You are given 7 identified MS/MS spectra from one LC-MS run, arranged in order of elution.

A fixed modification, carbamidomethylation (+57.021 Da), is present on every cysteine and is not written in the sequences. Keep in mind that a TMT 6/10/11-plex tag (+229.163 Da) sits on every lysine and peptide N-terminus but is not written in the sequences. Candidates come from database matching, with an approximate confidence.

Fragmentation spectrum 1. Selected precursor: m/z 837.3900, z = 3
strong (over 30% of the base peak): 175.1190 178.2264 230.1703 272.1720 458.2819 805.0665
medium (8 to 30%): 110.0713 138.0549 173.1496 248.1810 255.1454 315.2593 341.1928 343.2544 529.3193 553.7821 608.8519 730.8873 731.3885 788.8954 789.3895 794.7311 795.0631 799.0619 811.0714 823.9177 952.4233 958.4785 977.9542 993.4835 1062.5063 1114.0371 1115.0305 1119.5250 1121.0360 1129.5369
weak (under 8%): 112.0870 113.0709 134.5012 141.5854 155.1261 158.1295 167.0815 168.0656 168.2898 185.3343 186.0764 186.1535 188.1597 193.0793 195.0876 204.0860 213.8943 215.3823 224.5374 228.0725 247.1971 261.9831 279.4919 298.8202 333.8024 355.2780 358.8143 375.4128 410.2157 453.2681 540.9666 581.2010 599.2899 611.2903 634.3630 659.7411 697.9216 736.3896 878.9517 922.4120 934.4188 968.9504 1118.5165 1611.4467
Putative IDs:
#1 IDASKNEEDEGHSNSS[+79.9663]PR - 95%
Modifications: phosphorylation on S16 | Theoretical neutral mass: 2509.1488 Da | Explained intensity: 39% | Cleavages seen: 8 of 17 | Protein match: Heterogeneous nuclear ribonucleoprotein D0 (Hnrnpd, Q60668)
Assigned peaks: 175.1190 = y1, 272.1720 = y2, 343.2544 = b1, 458.2819 = b2, 529.3193 = b3, 608.8519 = b7^2+, 730.8873 = b9^2+, 823.9177 = b11^2+, 255.1454 = y2-NH3, 341.1928 = y3-H3PO4, 952.4233 = y9-H3PO4, 977.9542 = y16-H3PO4^2+, 315.2593 = a1, 110.0713 = Imm-H, 112.0870 = Imm-R-NH3, 230.1703 = whole tag, 731.3885 = b9^2+ 13C

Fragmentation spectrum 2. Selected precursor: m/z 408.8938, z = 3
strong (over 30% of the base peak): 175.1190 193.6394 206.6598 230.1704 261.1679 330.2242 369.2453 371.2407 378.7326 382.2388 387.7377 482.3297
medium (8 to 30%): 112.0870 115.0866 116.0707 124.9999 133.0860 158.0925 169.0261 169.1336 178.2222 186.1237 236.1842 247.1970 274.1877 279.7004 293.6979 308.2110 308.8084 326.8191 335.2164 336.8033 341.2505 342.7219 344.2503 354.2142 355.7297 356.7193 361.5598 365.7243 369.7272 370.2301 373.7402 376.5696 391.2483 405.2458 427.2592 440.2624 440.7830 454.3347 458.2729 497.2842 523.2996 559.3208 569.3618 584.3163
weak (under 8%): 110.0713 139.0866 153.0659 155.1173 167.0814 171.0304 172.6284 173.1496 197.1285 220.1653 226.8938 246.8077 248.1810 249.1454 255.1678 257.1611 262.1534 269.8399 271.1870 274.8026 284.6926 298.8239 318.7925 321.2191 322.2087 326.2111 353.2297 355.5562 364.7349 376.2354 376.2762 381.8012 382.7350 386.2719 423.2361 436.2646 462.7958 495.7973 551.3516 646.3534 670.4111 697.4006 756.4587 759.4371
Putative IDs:
#1 RLS[+79.9663]TSPVR - 85%
#2 RLST[+79.9663]SPVR - 10%
#3 RLSTS[+79.9663]PVR - 5%
These differ only in where the modification sits.
Modifications: phosphorylation on S3 | Theoretical neutral mass: 1223.6590 Da | Explained intensity: 33% | Cleavages seen: 6 of 7 | Protein match: Band 4.1-like protein 3 (Epb41l3, Q9WV92)
Assigned peaks for the leading candidate: 175.1190 = y1, 274.1877 = y2, 371.2407 = y3, 186.1237 = y3^2+, 458.2729 = y4, 559.3208 = y5, 386.2719 = b1, 193.6394 = b1^2+, 158.0925 = y1-NH3, 257.1611 = y2-NH3, 353.2297 = y3-H2O, 354.2142 = y3-NH3, 440.2624 = y4-H2O, 482.3297 = b2-NH3, 284.6926 = b3-H3PO4^2+, 335.2164 = b4-H3PO4^2+, 756.4587 = b5-H3PO4, 378.7326 = b5-H3PO4^2+, 427.2592 = b6-H3PO4^2+, 376.2354 = parent-H3PO4^3+, 112.0870 = Imm-R-NH3, 230.1704 = whole tag, 376.5696 = parent-H3PO4^3+ 13C

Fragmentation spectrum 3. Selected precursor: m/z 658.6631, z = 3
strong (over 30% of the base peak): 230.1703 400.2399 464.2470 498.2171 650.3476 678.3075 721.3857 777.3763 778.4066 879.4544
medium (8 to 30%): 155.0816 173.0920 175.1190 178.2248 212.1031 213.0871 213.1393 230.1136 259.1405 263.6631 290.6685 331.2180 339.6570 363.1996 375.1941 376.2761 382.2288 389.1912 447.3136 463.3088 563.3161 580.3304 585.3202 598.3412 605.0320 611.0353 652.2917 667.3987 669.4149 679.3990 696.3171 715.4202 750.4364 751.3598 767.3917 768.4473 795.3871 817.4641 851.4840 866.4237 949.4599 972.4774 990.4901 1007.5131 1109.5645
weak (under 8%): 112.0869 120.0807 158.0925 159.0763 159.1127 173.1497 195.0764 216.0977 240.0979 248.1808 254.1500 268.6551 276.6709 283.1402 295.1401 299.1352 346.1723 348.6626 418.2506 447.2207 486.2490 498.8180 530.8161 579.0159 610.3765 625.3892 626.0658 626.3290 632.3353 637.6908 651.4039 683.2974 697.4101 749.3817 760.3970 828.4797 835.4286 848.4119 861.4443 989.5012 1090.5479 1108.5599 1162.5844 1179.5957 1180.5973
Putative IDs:
#1 TS[+79.9663]PTVATQTGASVTSTR - 99%
Modifications: phosphorylation on S2 | Theoretical neutral mass: 1972.9670 Da | Explained intensity: 65% | Cleavages seen: 14 of 16 | Protein match: Protein FAM117B (Fam117b, Q3U3E2)
Assigned peaks: 175.1190 = y1, 363.1996 = y3, 464.2470 = y4, 563.3161 = y5, 650.3476 = y6, 721.3857 = y7, 778.4066 = y8, 879.4544 = y9, 1007.5131 = y10, 1108.5599 = y11, 1179.5957 = y12, 331.2180 = b1, 498.2171 = b2, 696.3171 = b4, 795.3871 = b5, 866.4237 = b6, 158.0925 = y1-NH3, 259.1405 = y2-NH3, 346.1723 = y3-NH3, 447.2207 = y4-NH3, 632.3353 = y6-H2O, 760.3970 = y8-H2O, 861.4443 = y9-H2O, 989.5012 = y10-H2O, 990.4901 = y10-NH3, 1090.5479 = y11-H2O, 400.2399 = b2-H3PO4, 598.3412 = b4-H3PO4, 678.3075 = b4-H2O, 697.4101 = b5-H3PO4, 777.3763 = b5-H2O, 768.4473 = b6-H3PO4, 848.4119 = b6-H2O, 949.4599 = b7-H2O, 767.3917 = a5, 155.0816 = int. AT-H2O, 159.0763 = int. TG, 173.0920 = int. AT, 212.1031 = int. TQ-H2O, 216.0977 = int. GAS, 230.1136 = int. TQ, 112.0869 = Imm-R-NH3, 230.1703 = whole tag, 1109.5645 = y11 13C, 1180.5973 = y12 13C

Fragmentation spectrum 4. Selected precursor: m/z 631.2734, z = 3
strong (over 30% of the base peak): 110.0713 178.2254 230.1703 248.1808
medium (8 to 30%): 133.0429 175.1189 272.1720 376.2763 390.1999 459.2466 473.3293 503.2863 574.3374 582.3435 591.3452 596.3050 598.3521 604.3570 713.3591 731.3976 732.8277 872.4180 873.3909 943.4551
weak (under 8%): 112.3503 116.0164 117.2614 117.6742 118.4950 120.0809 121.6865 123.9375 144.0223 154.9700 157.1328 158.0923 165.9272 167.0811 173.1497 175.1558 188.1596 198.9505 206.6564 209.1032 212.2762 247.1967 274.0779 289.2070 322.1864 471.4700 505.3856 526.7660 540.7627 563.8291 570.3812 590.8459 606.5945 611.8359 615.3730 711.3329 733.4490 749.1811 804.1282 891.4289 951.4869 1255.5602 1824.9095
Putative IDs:
#1 CIEVCCGSVM[+15.9949]EM[+15.9949]R - 90%
Modifications: oxidation on M10 and oxidation on M12 | Theoretical neutral mass: 1890.7969 Da | Explained intensity: 25% | Cleavages seen: 5 of 12 | Protein match: Sodium/potassium-transporting ATPase subunit alpha-1 (Atp1a1, Q8VDN2)
Assigned peaks: 175.1189 = y1, 390.1999 = b1, 503.2863 = b2, 731.3976 = b4, 891.4289 = b5, 158.0923 = y1-NH3, 133.0429 = Imm-C(cam), 230.1703 = whole tag

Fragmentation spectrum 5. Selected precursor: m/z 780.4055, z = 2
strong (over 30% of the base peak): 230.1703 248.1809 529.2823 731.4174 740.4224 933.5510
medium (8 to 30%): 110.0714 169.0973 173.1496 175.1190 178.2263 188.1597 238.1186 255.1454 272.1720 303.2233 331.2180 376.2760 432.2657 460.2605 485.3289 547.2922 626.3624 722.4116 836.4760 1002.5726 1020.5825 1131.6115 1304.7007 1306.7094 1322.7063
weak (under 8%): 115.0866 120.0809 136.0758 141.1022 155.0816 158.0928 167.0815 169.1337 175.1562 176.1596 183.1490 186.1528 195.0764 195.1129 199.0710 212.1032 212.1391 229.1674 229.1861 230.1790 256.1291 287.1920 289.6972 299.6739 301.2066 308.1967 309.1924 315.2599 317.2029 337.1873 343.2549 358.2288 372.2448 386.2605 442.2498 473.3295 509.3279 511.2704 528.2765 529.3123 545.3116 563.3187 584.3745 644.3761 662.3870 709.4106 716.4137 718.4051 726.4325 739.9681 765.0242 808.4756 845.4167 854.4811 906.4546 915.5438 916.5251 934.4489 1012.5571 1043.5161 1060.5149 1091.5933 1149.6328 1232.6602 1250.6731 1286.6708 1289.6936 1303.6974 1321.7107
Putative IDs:
#1 TES[+79.9663]PPLPASVPR - 99%
Modifications: phosphorylation on S3 | Theoretical neutral mass: 1558.7959 Da | Explained intensity: 53% | Cleavages seen: 7 of 11 | Protein match: ATP-dependent DNA helicase Q5 (Recql5, Q8VID5)
Assigned peaks: 175.1190 = y1, 272.1720 = y2, 529.3123 = y5, 626.3624 = y6, 933.5510 = y9, 331.2180 = b1, 460.2605 = b2, 934.4489 = b6, 158.0928 = y1-NH3, 255.1454 = y2-NH3, 915.5438 = y9-H2O, 916.5251 = y9-NH3, 1002.5726 = y10-H3PO4, 1131.6115 = y11-H3PO4, 442.2498 = b2-H2O, 529.2823 = b3-H3PO4, 836.4760 = b6-H3PO4, 1091.5933 = b9-H3PO4, 303.2233 = a1, 432.2657 = a2, 906.4546 = a6, 731.4174 = parent-H3PO4^2+, 141.1022 = int. PA-CO, 169.0973 = int. PA, 195.1129 = int. PP, 238.1186 = int. PAS-H2O, 256.1291 = int. PAS, 308.1967 = int. PPL, 563.3187 = int. PPLPAS, 230.1703 = whole tag

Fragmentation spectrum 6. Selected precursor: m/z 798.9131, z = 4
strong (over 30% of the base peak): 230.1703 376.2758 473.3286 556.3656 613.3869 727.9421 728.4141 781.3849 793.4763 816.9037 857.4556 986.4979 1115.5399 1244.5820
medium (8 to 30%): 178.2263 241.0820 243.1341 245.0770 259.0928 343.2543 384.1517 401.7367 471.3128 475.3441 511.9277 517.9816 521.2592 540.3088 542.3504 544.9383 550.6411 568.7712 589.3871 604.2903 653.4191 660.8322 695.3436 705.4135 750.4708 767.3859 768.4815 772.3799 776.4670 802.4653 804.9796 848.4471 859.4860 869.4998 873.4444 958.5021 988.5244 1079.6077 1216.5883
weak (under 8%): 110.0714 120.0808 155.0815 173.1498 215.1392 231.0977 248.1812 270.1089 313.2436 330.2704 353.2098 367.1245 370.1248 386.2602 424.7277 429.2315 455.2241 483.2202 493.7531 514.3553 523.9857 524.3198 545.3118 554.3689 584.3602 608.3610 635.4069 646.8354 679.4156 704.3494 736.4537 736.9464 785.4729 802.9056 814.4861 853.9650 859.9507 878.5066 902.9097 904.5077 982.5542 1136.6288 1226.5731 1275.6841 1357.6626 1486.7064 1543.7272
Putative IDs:
#1 LQAADEEEELEGPPSYKPPT[+79.9663]PK - 99%
Modifications: phosphorylation on T20 | Theoretical neutral mass: 3191.6248 Da | Explained intensity: 61% | Cleavages seen: 15 of 21 | Protein match: Nectin-2 (Nectin2, P32507)
Assigned peaks: 376.2758 = y1, 473.3286 = y2, 848.4471 = y5, 424.7277 = y5^2+, 550.6411 = y10^3+, 853.9650 = y11^2+, 343.2543 = b1, 471.3128 = b2, 542.3504 = b3, 613.3869 = b4, 728.4141 = b5, 857.4556 = b6, 986.4979 = b7, 1115.5399 = b8, 1244.5820 = b9, 1357.6626 = b10, 1486.7064 = b11, 1543.7272 = b12, 556.3656 = y3-H3PO4, 653.4191 = y4-H3PO4, 750.4708 = y5-H3PO4, 554.3689 = y6-H3PO4^2+, 679.4156 = y8-H3PO4^2+, 727.9421 = y9-H3PO4^2+, 776.4670 = y10-H3PO4^2+, 804.9796 = y11-H3PO4^2+, 869.4998 = y12-H3PO4^2+, 1226.5731 = b9-H2O, 514.3553 = a3, 958.5021 = a7, 1216.5883 = a9, 155.0815 = int. GP, 215.1392 = int. EL-CO, 231.0977 = int. EE-CO, 241.0820 = int. EE-H2O, 243.1341 = int. EL, 245.0770 = int. DE, 259.0928 = int. EE, 608.3610 = int. SYK, 705.4135 = int. PSYK, 802.4653 = int. PPSYK, 230.1703 = whole tag

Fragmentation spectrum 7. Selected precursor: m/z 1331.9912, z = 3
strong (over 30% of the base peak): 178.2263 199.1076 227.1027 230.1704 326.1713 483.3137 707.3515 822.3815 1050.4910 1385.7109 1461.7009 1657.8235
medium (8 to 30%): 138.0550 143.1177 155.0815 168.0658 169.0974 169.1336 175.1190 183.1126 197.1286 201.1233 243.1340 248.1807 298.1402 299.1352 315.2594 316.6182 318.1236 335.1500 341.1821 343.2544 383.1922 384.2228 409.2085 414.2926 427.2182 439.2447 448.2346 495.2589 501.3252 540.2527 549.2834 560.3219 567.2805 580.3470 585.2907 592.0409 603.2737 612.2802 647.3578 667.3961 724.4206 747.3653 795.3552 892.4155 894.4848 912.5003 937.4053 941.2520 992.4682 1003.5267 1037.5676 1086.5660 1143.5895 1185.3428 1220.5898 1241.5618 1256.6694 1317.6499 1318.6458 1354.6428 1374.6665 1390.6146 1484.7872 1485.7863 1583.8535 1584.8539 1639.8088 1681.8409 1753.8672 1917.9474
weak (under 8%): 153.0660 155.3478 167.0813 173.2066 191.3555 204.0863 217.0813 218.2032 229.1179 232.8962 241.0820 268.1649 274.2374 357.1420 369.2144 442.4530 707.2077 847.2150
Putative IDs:
#1 LAS[+79.9663]PSGSTSSGLEVVAPEVTSAPVSGPGILDDSATICR - 90%
#2 LASPS[+79.9663]GSTSSGLEVVAPEVTSAPVSGPGILDDSATICR - 10%
These differ only in where the modification sits.
Modifications: phosphorylation on S3 | Theoretical neutral mass: 3992.9493 Da | Explained intensity: 68% | Cleavages seen: 17 of 37 | Protein match: Transcription intermediary factor 1-beta (Trim28, Q62318)
Assigned peaks for the leading candidate: 175.1190 = y1, 335.1500 = y2, 448.2346 = y3, 549.2834 = y4, 707.3515 = y6, 937.4053 = y8, 1050.4910 = y9, 1220.5898 = y11, 1317.6499 = y12, 1374.6665 = y13, 1461.7009 = y14, 1657.8235 = y16, 343.2544 = b1, 414.2926 = b2, 1241.5618 = b11, 1354.6428 = b12, 1681.8409 = b15, 318.1236 = y2-NH3, 1639.8088 = y16-H2O, 483.3137 = b3-H3PO4, 667.3961 = b5-H3PO4, 747.3653 = b5-H2O, 724.4206 = b6-H3PO4, 912.5003 = b8-H3PO4, 992.4682 = b8-H2O, 1086.5660 = b10-H3PO4, 1143.5895 = b11-H3PO4, 1256.6694 = b12-H3PO4, 1385.7109 = b13-H3PO4, 1484.7872 = b14-H3PO4, 1583.8535 = b15-H3PO4, 315.2594 = a1, 155.0815 = int. GP, 169.0974 = int. AP, 169.1336 = int. PV-CO, 183.1126 = int. VT-H2O, 197.1286 = int. PV, 199.1076 = int. PE-CO, 201.1233 = int. VT, 227.1027 = int. PE, 229.1179 = int. EV, 243.1340 = int. LE, 268.1649 = int. VAP, 298.1402 = int. APE, 299.1352 = int. SGPG, 326.1713 = int. PEV, 341.1821 = int. PVSG, 427.2182 = int. PEVT, 495.2589 = int. PVSGPG, 585.2907 = int. PEVTSA, 230.1704 = whole tag, 1318.6458 = y12 13C, 1485.7863 = b14-H3PO4 13C, 1584.8539 = b15-H3PO4 13C

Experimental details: Source species: Mus musculus. Sample conditions: strain: mouse embryonic fibroblasts; material: cells; medium: 25 mM glucose medium; extract: Fe-NTA phosphopeptide enrichment; mixed genotypes: IRE1 knockout and IRE1 knockout with IRE1-HA re-expression. Enzyme used for proteolysis: trypsin. Acquisition details: instrument Orbitrap Fusion Lumos, fragmentation HCD.